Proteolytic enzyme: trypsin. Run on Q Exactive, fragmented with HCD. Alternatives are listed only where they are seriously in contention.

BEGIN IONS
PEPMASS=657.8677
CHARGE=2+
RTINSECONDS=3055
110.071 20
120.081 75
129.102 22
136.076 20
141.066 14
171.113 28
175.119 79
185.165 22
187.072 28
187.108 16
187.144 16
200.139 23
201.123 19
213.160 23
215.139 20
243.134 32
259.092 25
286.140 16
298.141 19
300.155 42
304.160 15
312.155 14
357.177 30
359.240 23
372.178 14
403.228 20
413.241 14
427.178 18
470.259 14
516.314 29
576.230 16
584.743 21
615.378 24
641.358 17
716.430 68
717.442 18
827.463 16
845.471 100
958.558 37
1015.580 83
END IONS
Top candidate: ADLGLETVIVER (confidence 50%); alternatively ADLGLETVLVER (confidence 50%)
Leucine and isoleucine cannot be told apart here.
Marked peaks (best match):
* 175.119 = y_1 +R
* 304.160 = y_2 +E
* 403.228 = y_3 +V
* 516.314 = y_4 +I
* 615.378 = y_5 +V
* 716.430 = y_6 +T
* 845.471 = y_7 +E
* 958.558 = y_8 +L
* 1015.580 = y_9 +G
* 187.072 = b_2 +AD
* 300.155 = b_3 +L
* 357.177 = b_4 +G
* 470.259 = b_5 +L
* 827.463 = y_7-18
* 171.113 = internal LG
* 185.165 = internal VI-28
* 201.123 = internal TV
* 213.160 = internal VI
* 215.139 = internal LE-28
* 243.134 = internal LE
* 286.140 = internal DLG
* 413.241 = internal LGLE